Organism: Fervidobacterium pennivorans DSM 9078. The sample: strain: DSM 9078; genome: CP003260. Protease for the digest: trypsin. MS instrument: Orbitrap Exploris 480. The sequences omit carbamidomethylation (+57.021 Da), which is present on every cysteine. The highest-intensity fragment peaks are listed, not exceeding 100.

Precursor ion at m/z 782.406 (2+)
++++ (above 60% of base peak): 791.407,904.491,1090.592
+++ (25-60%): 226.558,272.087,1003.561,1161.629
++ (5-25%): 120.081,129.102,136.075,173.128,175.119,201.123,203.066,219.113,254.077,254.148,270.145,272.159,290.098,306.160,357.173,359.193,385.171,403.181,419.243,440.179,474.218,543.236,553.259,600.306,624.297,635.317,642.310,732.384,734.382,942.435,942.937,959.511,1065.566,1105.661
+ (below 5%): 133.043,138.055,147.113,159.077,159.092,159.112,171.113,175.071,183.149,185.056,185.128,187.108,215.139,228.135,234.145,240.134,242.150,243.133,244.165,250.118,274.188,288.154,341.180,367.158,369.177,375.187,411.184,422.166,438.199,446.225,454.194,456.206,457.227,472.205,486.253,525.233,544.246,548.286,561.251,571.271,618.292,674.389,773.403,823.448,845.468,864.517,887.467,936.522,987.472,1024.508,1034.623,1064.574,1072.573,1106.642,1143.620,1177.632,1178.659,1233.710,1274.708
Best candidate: DSSLASVIGVSELMR (0.99)
Modifications: none; Elemental formula: C65H114N18O24S; Calculated monoisotopic mass: 1562.7974 Da; Share of listed intensity explained: 69%; Protein match: Amino acid ABC transporter membrane protein, PAAT family (Ferpe_1207, H9UCQ2); Location: 158-172; Observed mass: 1562.797 Da
Matched peaks: [(159.08, "internal-AS"), (159.11, "internal-SV-CO"), (171.11, "internal-IG"), (173.13, "internal-SL-CO"), (175.07, "a2"), (175.12, "y1"), (185.06, "b2-H2O"), (185.13, "internal-LA"), (187.11, "internal-SV"), (201.12, "internal-SL"), (203.07, "b2"), (215.14, "internal-EL-CO"), (243.13, "internal-EL"), (254.15, "internal-SLA-H2O"), (270.15, "internal-SSL-H2O"), (272.09, "b3-H2O"), (272.16, "internal-SLA"), (288.15, "internal-SSL"), (290.10, "b3"), (306.16, "y2"), (359.19, "internal-SSLA"), (375.19, "a4"), (385.17, "b4-H2O"), (403.18, "b4"), (419.24, "y3"), (446.23, "a5"), (456.21, "b5-H2O"), (474.22, "b5"), (543.24, "b6-H2O"), (548.29, "y4"), (561.25, "b6"), (618.29, "y5-NH3"), (635.32, "y5"), (642.31, "b7-H2O"), (734.38, "y6"), (773.40, "b8"), (791.41, "y7"), (887.47, "y8-NH3"), (904.49, "y8"), (1003.56, "y9"), (1072.57, "y10-H2O"), (1090.59, "y10"), (1143.62, "y11-H2O"), (1161.63, "y11"), (1274.71, "y12")]